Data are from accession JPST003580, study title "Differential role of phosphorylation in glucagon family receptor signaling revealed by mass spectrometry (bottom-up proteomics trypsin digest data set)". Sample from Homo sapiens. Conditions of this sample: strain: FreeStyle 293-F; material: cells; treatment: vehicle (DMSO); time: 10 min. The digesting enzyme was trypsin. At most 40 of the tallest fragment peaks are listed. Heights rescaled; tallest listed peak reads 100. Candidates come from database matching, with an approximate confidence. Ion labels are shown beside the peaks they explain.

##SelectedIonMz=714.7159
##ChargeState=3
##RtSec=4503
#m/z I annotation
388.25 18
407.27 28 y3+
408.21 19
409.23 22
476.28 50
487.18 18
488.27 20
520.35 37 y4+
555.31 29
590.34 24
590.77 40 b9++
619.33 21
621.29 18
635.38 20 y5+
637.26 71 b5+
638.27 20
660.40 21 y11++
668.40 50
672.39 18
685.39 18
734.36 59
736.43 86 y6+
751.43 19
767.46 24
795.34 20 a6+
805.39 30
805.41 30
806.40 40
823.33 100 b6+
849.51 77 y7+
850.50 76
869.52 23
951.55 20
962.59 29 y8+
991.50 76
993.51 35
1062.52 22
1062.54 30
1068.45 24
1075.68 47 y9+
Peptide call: (cam)-HPESEWPFLIITDLFLK
Posterior probability: 45%
Other possibilities: H(cam)PESEWPFLIITDLFLK (prob. 15%)
These differ only in where the modification sits.